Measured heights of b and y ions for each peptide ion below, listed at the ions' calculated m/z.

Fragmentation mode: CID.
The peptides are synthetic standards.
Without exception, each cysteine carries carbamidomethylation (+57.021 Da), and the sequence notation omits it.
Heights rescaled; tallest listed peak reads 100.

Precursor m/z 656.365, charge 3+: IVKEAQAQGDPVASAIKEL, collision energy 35
- 195.123 = 1 "y3^2"
- 213.160 = 5 "b2"
- 251.665 = 1 "y4^2"
- 261.145 = 5 "y2"
- 271.171 = 1 "b5^2"
- 287.184 = 1 "y5^2"
- 330.700 = 1 "y6^2"
- 335.200 = 1 "b6^2"
- 341.255 = 3 "b3"
- 366.219 = 1 "y7^2"
- 389.239 = 30 "y3"
- 415.753 = 1 "y8^2"
- 434.748 = 11 "b8^2"
- 463.259 = 3 "b9^2"
- 464.279 = 73 "y9^2"
- 470.297 = 3 "b4"
- 502.324 = 25 "y4"
- 520.772 = 43 "b10^2"
- 541.334 = 12 "b5"
- 550.303 = 8 "y11^2"
- 569.299 = 10 "b11^2"
- 573.361 = 24 "y5"
- 614.333 = 13 "y12^2"
- 618.833 = 33 "b12^2"
- 660.393 = 5 "y6"
- 669.393 = 16 "b6"
- 697.867 = 7 "b14^2"
- 731.430 = 73 "y7"
- 733.386 = 22 "b15^2"
- 740.430 = 19 "b7"
- 749.399 = 2 "y15^2"
- 789.928 = 47 "b16^2"
- 813.920 = 6 "y16^2"
- 830.498 = 10 "y8"
- 853.975 = 41 "b17^2"
- 868.489 = 15 "b8"
- 877.968 = 53 "y17^2"
- 918.497 = 100 "b18^2"
- 925.510 = 5 "b9"
- 927.502 = 65 "y18^2"
- 927.551 = 65 "y9"
- 1040.537 = 56 "b10"
- 1042.578 = 9 "y10"
- 1099.599 = 15 "y11"
- 1137.590 = 1 "b11"
- 1227.658 = 1 "y12"
- 1236.658 = 2 "b12"
- 1298.695 = 1 "y13"
- 1307.695 = 1 "b13"
- 1394.727 = 1 "b14"
- 1465.765 = 1 "b15"
- 1578.849 = 1 "b16"

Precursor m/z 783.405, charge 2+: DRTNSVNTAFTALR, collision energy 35
- 272.135 = 1 "b2"
- 288.203 = 1 "y2"
- 359.240 = 1 "y3"
- 373.183 = 1 "b3"
- 390.224 = 1 "y7^2"
- 394.188 = 1 "b7^2"
- 444.712 = 1 "b8^2"
- 447.246 = 1 "y8^2"
- 460.288 = 2 "y4"
- 480.231 = 1 "b9^2"
- 487.226 = 1 "b4"
- 540.296 = 1 "y10^2"
- 553.765 = 1 "b10^2"
- 574.258 = 1 "b5"
- 597.317 = 1 "y11^2"
- 604.289 = 1 "b11^2"
- 607.356 = 3 "y5"
- 639.807 = 1 "b12^2"
- 647.841 = 1 "y12^2"
- 673.326 = 2 "b6"
- 678.393 = 4 "y6"
- 696.349 = 1 "b13^2"
- 725.892 = 100 "y13^2"
- 779.441 = 1 "y7"
- 787.369 = 1 "b7"
- 888.417 = 1 "b8"
- 893.484 = 9 "y8"
- 959.454 = 4 "b9"
- 992.552 = 4 "y9"
- 1079.584 = 5 "y10"
- 1106.522 = 3 "b10"
- 1193.627 = 3 "y11"
- 1207.570 = 2 "b11"
- 1278.607 = 3 "b12"
- 1294.675 = 5 "y12"
- 1391.691 = 5 "b13"

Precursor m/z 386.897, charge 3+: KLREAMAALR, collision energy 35
- 121.597 = 1 "b2^2"
- 175.119 = 8 "y1"
- 180.124 = 2 "y3^2"
- 199.647 = 1 "b3^2"
- 215.642 = 5 "y4^2"
- 264.169 = 2 "b4^2"
- 281.163 = 4 "y5^2"
- 288.203 = 15 "y2"
- 299.687 = 3 "b5^2"
- 316.681 = 1 "y6^2"
- 359.240 = 38 "y3"
- 365.207 = 32 "b6^2"
- 381.202 = 47 "y7^2"
- 398.287 = 1 "b3"
- 400.726 = 6 "b7^2"
- 430.277 = 63 "y4"
- 436.245 = 5 "b8^2"
- 459.253 = 26 "y8^2"
- 492.787 = 2 "b9^2"
- 515.795 = 100 "y9^2"
- 527.330 = 1 "b4"
- 561.318 = 10 "y5"
- 598.367 = 2 "b5"
- 632.355 = 4 "y6"
- 729.408 = 1 "b6"
- 761.397 = 1 "y7"
- 800.445 = 1 "b7"
- 871.482 = 1 "b8"

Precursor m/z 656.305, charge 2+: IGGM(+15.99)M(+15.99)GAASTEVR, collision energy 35
- 228.134 = 3 "b3"
- 274.187 = 37 "y2"
- 331.677 = 1 "y6^2"
- 367.196 = 1 "y7^2"
- 375.170 = 12 "b4"
- 403.230 = 22 "y3"
- 469.224 = 9 "y9^2"
- 504.278 = 38 "y4"
- 522.205 = 16 "b5"
- 542.742 = 23 "y10^2"
- 571.252 = 41 "y11^2"
- 579.227 = 4 "b6"
- 591.310 = 100 "y5"
- 599.763 = 50 "y12^2"
- 650.264 = 1 "b7"
- 662.347 = 75 "y6"
- 721.301 = 16 "b8"
- 733.384 = 30 "y7"
- 790.405 = 98 "y8"
- 808.333 = 4 "b9"
- 909.380 = 3 "b10"
- 937.441 = 59 "y9"
- 1038.423 = 12 "b11"
- 1084.476 = 1 "y10"
- 1137.491 = 9 "b12"
- 1141.498 = 3 "y11"
- 1198.519 = 6 "y12"